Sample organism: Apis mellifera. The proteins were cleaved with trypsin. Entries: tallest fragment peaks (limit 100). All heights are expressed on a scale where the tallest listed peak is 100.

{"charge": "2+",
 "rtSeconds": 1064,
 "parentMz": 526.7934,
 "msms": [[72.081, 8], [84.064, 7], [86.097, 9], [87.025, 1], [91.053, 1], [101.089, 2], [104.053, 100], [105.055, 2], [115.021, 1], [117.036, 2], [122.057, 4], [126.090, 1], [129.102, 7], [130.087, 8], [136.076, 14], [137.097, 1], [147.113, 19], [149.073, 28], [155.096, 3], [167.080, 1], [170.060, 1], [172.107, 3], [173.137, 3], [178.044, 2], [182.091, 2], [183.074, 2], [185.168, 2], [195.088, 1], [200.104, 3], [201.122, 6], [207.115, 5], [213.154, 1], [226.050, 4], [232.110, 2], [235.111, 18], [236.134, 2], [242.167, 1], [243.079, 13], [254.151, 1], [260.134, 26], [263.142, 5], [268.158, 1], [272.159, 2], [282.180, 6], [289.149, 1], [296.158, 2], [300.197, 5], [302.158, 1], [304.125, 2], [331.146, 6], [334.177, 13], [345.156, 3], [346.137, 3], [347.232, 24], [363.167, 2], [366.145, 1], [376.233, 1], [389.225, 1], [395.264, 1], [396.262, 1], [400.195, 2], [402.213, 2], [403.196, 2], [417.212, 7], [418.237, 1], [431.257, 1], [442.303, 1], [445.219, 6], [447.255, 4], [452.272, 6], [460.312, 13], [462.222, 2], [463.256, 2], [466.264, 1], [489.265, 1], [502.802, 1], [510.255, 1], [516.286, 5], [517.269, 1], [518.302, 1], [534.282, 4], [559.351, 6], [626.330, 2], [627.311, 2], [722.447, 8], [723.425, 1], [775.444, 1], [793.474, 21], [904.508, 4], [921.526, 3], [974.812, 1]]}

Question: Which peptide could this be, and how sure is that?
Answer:
* MQAYVLSIK: 99%

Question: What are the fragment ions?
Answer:
  147.11 y1
  347.23 y3
  460.31 y4
  722.45 y6
  793.47 y7
  921.53 y8
  331.15 b3
  129.10 y1-H2O
  130.09 y1-NH3
  442.30 y4-H2O
  775.44 y7-H2O
  904.51 y8-NH3
  452.27 y8-H2O²⁺
  243.08 b2-NH3
  232.11 a2
  172.11 internal QA-CO
  200.10 internal QA
  201.12 internal LS
  207.12 internal AY-CO
  235.11 internal AY
  263.14 internal YV
  282.18 internal VLS-H2O
  300.20 internal VLS
  334.18 internal AYV
  363.17 internal QAY
  447.26 internal AYVL
  463.26 internal YVLS
  72.08 imm V
  86.10 imm L/I
  104.05 imm M
  136.08 imm Y
  105.06 imm M+i

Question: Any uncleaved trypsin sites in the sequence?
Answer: There are none.

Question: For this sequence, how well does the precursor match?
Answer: The deviation from the calculated m/z of 526.7941 is -1.3 ppm.